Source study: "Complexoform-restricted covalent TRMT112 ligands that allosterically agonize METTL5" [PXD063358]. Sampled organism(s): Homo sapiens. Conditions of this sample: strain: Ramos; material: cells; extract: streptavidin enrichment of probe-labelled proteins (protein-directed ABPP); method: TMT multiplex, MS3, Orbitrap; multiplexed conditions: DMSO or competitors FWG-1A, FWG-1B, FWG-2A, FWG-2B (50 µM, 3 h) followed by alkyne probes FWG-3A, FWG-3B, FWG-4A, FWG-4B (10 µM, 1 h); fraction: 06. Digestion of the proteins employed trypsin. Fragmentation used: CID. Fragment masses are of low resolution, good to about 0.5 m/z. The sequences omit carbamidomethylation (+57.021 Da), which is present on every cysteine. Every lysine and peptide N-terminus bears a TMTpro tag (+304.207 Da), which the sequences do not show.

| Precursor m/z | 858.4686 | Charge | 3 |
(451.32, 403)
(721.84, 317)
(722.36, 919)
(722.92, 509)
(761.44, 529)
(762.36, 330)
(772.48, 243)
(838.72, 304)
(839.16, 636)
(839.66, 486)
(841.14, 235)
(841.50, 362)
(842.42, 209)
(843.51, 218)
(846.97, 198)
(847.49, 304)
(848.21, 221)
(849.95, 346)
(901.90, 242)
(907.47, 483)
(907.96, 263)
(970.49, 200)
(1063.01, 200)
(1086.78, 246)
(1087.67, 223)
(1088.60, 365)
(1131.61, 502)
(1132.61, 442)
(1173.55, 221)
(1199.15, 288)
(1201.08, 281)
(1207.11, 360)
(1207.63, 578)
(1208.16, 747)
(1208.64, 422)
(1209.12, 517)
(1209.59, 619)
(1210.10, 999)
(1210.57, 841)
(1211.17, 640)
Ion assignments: 451.32: y1; 722.36: y10^2; 761.44: b4; 762.36: b4 isotope; 772.48: y4; 907.47: y14^2; 1131.61: b8; 1132.61: b8 isotope
Likeliest peptide: NVQDAIADAEQRGEHALK
Confidence: 90%
Other candidates: none close
Mods: only the fixed ones
Chemical formula: C97[13C]14H183N29[15N]4O36
Calculated mass: 2572.3855 Da
Intensity explained: 23%
Backbone bonds with an ion: 4 of 17
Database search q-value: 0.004
Protein: Keratin, type II cytoskeletal 2 epidermal (KRT2, P35908)
Residues: 419-436
Precursor neutral mass: 2572.384 Da
Residues whose order the peaks leave open: N1-D4, A5-D8, A9-E14, H15-L17